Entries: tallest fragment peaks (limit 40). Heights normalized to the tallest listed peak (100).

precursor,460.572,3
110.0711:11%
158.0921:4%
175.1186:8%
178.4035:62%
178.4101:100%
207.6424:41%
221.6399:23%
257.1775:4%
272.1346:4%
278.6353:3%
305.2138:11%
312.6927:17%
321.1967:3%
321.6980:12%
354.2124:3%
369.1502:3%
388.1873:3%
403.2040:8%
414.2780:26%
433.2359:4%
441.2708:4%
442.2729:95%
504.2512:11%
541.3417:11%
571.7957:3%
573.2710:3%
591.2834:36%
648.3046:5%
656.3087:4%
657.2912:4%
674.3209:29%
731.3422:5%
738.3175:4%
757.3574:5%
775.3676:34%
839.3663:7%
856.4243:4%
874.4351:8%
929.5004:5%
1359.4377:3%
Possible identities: {"[TMTpro]-HVTM[Oxidation]STNNR": 0.99}
Modified residues: a TMTpro tag on the N-terminus and oxidation on M4; Formula: C49[13C]7H95N17[15N]2O19S; Monoisotopic mass: 1378.6948 Da; Backbone bonds with an ion: 7 of 8; From protein: Tudor domain-containing protein 7 (TDRD7, Q8NHU6); Location: 180-188; Stretches of unproven order: none
Peaks accounted for: y1 175.1186; y3 403.2040; y4 504.2512; y5 591.2834; y6 738.3175; y7 839.3663; b1 442.2729; b1^2+ 221.6399; b2 541.3417; b3^2+ 321.6980; y1-17 158.0921; y2-17 272.1346; y5-18 573.2710; y6-64 674.3209; y7-64 775.3676; y8-64 874.4351; b3-18^2+ 312.6927; a1 414.2780; Imm-H 110.0711; intact tag 305.2138

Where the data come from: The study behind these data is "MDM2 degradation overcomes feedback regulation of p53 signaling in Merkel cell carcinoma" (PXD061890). The origin of the sample is Homo sapiens. The study tests whether degrading MDM2 (KTX-049, KT-253) activates p53 more potently than inhibiting it (DS-3032) in Merkel cell carcinoma. In this dataset, virus-positive MCC cell lines MKL-1 and WaGa were treated in triplicate with DMSO, KTX-049 or DS-3032 for 1 or 24 h. Their proteomes were profiled by TMT multiplexing, with each run being one fraction of a cell-line plex. Digestion enzyme: trypsin. Precursors were fragmented using HCD; instrument: Orbitrap Fusion Lumos.